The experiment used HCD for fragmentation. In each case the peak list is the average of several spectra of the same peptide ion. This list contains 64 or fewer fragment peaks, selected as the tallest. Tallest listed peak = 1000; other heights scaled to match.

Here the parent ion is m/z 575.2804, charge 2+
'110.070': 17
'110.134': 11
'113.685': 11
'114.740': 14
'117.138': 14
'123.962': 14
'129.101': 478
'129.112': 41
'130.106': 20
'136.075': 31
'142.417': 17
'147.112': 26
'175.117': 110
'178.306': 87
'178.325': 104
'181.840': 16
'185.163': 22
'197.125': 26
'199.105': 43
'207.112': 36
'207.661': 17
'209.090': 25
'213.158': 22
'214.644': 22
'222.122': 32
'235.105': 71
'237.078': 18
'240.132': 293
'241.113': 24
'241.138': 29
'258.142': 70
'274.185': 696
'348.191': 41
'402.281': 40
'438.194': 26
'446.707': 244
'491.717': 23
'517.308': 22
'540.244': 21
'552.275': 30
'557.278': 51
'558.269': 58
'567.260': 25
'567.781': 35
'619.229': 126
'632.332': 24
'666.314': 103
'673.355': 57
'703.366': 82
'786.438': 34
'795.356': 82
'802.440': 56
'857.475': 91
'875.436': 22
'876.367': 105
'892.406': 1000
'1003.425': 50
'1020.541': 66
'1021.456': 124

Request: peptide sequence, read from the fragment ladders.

The precursor ion (m/z 575.2804, charge 2+) has a neutral mass of 1148.546 Da.

y-ion ladder, read starting at the C-terminus, from H2O plus a proton (19.018):
y1 175.117: +156.099 = R
y2 274.185: +99.068 = V
y4 552.275: +278.090 = perhaps D + Y, or F + M, or M + M(+15.99) (order unknown)
y5 666.314: +114.039 = N
y6 795.356: +129.042 = E
y7 892.406: +97.050 = P
y8 1021.456: +129.050 = E
Beyond the last y ion, up to the whole peptide (MH+): 128.10 = K

Reading the b ions from the N-terminus, with a proton (1.007) as the start:
b2 258.142: +257.135 = perhaps A + W, or E + K, or R + T (order unknown)
b? 876.367: +618.225 = an unassigned stretch
From: last b ion; to: whole peptide (MH+ - H2O); difference: 255.18 = perhaps R + V (order unknown)

Together the steps give KEPEN(278.090 Da)VR, with each open stretch written as its mass.

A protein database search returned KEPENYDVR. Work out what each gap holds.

- YD: calculated 278.090, observed 278.090
The peptide's calculated mass is 1148.546 Da.

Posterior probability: 99%
Peak annotations: 129.112 Imm-R, 136.075 Imm-Y, 175.117 y1+, 240.132 b2-H2O+, 241.113 b2-NH3+, 241.138 b2-H2O+ iso1, 258.142 b2+, 274.185 y2+, 438.194 y7-NH3++, 446.707 y7++, 552.275 y4+, 619.229 internal PENYD, 666.314 y5+, 795.356 y6+, 876.367 b7+, 892.406 y7+, 1021.456 y8+